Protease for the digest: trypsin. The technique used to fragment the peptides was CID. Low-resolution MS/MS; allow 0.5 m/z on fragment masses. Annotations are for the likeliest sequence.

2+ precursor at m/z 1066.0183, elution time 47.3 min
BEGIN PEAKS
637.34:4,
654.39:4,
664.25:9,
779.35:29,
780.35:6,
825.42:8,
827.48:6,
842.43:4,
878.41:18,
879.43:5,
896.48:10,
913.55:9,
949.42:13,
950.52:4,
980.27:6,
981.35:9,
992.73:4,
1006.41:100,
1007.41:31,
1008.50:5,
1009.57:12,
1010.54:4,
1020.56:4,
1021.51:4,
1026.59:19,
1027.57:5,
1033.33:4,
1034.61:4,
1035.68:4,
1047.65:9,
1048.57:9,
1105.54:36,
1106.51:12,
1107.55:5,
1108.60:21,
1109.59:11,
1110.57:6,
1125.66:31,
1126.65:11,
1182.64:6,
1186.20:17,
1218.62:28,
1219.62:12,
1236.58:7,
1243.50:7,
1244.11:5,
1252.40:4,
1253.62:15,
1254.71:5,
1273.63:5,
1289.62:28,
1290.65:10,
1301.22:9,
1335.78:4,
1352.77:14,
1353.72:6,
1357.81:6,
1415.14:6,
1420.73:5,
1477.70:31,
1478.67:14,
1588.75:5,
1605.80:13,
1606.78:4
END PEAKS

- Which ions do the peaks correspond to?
    664.25 y5
  779.35 y6
  878.41 y7
  949.42 y8
  1006.41 y9
  1105.54 y10
  1218.62 y11
  1289.62 y12
  1420.73 y13
  1477.70 y14
  1605.80 y15
  654.39 b6
  842.43 b8
  913.55 b9
  1026.59 b10
  1125.66 b11
  1182.64 b12
  1253.62 b13
  1352.77 b14
  1588.75 y15-NH3
  637.34 b6-NH3
  825.42 b8-NH3
  896.48 b9-NH3
  1009.57 b10-NH3
  1108.60 b11-NH3
  1236.58 b13-NH3
  1335.78 b14-NH3
  780.35 y6 13C
  879.43 y7 13C
  950.52 y8 13C
  1007.41 y9 13C
  1010.54 b10-NH3 13C
  1027.57 b10 13C
  1106.51 y10 13C
  1109.59 b11-NH3 13C
  1126.65 b11 13C
  1219.62 y11 13C
  1254.71 b13 13C
  1290.65 y12 13C
  1353.72 b14 13C
  1478.67 y14 13C
  1606.78 y15 13C

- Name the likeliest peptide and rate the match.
  VAQNLQGMALVGAVDC(+57.02)NDQK
Confidence: firm
Close rivals: nothing close

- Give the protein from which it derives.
  protein disulfide-isomerase (CHLRE_07g326600v5, A0A2K3DJK2), residues 29 to 48.

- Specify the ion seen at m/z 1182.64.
  The identity of the m/z 1182.64 peak is b12: the first 12 residues (VAQNLQGMALVG), charge 1+.

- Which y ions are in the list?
  y5, y6, y7, y8, y9, y10, y11, y12, y13, y14 and y15.

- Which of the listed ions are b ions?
  b6, b8, b9, b10, b11, b12, b13 and b14.